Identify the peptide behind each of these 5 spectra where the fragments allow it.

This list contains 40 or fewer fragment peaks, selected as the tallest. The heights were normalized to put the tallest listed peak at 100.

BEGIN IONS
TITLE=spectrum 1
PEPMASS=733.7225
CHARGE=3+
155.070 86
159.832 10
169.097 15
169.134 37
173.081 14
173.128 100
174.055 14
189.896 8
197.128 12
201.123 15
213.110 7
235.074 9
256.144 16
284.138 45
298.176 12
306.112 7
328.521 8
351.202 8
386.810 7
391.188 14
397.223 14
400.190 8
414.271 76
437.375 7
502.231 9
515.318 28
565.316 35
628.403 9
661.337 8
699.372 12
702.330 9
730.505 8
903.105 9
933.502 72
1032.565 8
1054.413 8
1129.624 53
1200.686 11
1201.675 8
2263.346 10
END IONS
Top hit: SLPAPWLSM[+15.9949]APVSW[+31.9898]ITPGLK, 0.25; alternatively SLPAP[+15.9949]WLSMAPVSW[+31.9898]ITPGLK, 0.05; alternatively something unlisted, 0.70
The fragments leave the site open.
Assignments, assuming the first: 169.097: internal-PA; 169.134: internal-PV-CO; 173.128: a_2; 197.128: internal-PV; 201.123: b_2; 235.074: internal-SM[+15.9949]; 256.144: internal-PW-CO; 284.138: internal-PW; 298.176: b_3; 306.112: internal-SM[+15.9949]A; 351.202: b_4-H2O; 397.223: internal-PWL; 414.271: y_4; 502.231: internal-PVSW[+31.9898]; 515.318: y_5; 565.316: y_10^2; 628.403: y_6; 702.330: internal-PWLSM[+15.9949]A; 933.502: y_8; 1032.565: y_9; 1129.624: y_10

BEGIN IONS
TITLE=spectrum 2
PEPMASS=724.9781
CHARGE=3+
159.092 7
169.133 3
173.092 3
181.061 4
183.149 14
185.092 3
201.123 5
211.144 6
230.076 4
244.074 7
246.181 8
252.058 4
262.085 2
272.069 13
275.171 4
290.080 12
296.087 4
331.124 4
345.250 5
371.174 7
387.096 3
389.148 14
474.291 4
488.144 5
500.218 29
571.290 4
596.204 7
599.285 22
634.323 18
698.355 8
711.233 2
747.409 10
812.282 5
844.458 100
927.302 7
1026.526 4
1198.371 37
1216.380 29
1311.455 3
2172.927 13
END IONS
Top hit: EC[+57.0215]DTDGWTNDIPIC[+57.0215]EVVK, carrying a sodium ion in place of a proton (+21.982 Da) at an undetermined site, 0.40; alternatively something unlisted, 0.60
Assignments: 159.092: immonium W; 183.149: internal-IP-CO; 211.144: internal-IP; 230.076: internal-ND; 246.181: y_2; 262.085: a_2; 272.069: b_2-H2O; 290.080: b_2; 331.124: internal-TND; 345.250: y_3; 371.174: internal-PIC[+57.0215]; 389.148: internal-C[+57.0215]EV; 474.291: y_4; 500.218: internal-PIC[+57.0215]E; 599.285: internal-PIC[+57.0215]EV; 634.323: y_5; 698.355: internal-PIC[+57.0215]EVV; 747.409: y_6; 844.458: y_7; 1198.371: b_10-H2O; 1216.380: b_10; 1311.455: b_11-H2O; 2172.927: parent

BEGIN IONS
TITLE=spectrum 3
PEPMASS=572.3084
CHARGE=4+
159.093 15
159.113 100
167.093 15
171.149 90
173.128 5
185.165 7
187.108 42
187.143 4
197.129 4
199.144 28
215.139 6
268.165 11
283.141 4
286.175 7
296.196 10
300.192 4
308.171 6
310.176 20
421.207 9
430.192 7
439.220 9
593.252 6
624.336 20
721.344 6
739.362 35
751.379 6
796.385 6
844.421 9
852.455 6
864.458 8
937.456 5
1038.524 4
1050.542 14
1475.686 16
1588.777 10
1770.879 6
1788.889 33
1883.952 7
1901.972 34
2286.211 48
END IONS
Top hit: VVSVLTVLHQDWLNGK[+58.0055]EYK, 0.25; alternatively something unlisted, 0.75
Assignments: 159.093: immonium W; 159.113: internal-VS-CO; 171.149: a_2; 187.108: internal-VS; 187.143: internal-LT-CO; 197.129: internal-LT-H2O; 199.144: b_2; 215.139: internal-LT; 268.165: b_3-H2O; 286.175: b_3; 300.192: internal-SVL; 310.176: y_2; 421.207: y_3-H2O; 439.220: y_3; 796.385: y_6; 844.421: y_13^2; 1475.686: y_11; 1588.777: y_12; 1770.879: y_14-H2O; 1788.889: y_14; 1883.952: y_15-H2O; 1901.972: y_15; 2286.211: parent

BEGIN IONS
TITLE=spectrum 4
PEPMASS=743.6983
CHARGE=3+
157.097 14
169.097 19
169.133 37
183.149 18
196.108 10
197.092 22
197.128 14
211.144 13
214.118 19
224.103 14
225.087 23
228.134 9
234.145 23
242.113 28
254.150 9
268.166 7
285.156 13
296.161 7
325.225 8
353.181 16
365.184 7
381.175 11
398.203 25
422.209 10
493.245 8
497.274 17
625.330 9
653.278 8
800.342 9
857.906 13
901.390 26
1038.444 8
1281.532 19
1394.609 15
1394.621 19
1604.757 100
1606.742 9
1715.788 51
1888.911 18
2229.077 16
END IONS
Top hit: [+57.0215]-SPVGVQPILNEHTFC[+57.0215]AGMSK, 0.75; alternatively something unlisted, 0.25
Assignments: 157.097: internal-VG; 169.133: internal-PV-CO; 183.149: internal-PI-CO; 197.128: internal-PV; 211.144: internal-PI; 214.118: a_2; 224.103: b_2-H2O; 228.134: internal-VQ; 234.145: y_2; 242.113: b_2; 254.150: internal-PVG; 285.156: internal-GVQ; 365.184: y_3; 398.203: b_4; 422.209: y_4; 493.245: y_5; 497.274: b_5; 625.330: b_6; 653.278: y_6; 800.342: y_7; 857.906: y_15-H2O^2; 901.390: y_8; 1038.444: y_9; 1281.532: y_11; 1394.621: y_12; 1604.757: y_14; 1715.788: y_15-NH3; 1888.911: y_17; 2229.077: parent

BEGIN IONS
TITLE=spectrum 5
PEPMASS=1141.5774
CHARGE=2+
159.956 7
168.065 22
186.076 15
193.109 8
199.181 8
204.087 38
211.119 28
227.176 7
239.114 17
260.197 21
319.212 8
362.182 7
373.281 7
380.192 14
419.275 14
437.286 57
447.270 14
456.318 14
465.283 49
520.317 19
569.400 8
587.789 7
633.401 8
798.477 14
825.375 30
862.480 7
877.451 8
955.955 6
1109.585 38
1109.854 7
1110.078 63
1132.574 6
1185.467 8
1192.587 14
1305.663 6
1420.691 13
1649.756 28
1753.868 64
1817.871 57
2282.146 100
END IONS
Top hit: IITHPNFNGN[-17.0265]TLDNDIM[+15.9949]LIK, 0.25; alternatively IITHPN[-17.0265]FNGNTLDNDIM[+15.9949]LIK, 0.05; alternatively IITHPNFN[-17.0265]GNTLDNDIM[+15.9949]LIK, 0.05; alternatively something unlisted, 0.65
The fragments leave the site open.
Assignments, assuming the first: 199.181: a_2; 227.176: b_2; 260.197: y_2; 373.281: y_3; 437.286: a_4; 447.270: b_4-H2O; 456.318: y_4-CH4SO; 465.283: b_4; 520.317: y_4; 569.400: y_5-CH4SO; 587.789: b_11-H2O^2; 633.401: y_5; 798.477: y_7-CH4SO; 825.375: b_15^2; 1109.585: parent-CH4SO^2; 1110.078: parent-CH4SO^2+i; 1132.574: parent-H2O^2; 1305.663: b_12; 1420.691: b_13; 1649.756: b_15; 1753.868: y_16-CH4SO; 1817.871: y_16; 2282.146: parent

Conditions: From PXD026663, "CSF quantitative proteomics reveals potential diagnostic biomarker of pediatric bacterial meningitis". The sample originates from Homo sapiens. For digestion, trypsin was used. Run on Q Exactive. The peak lists were processed by MaxQuant, which moves fragments of known charge to their 1+ m/z.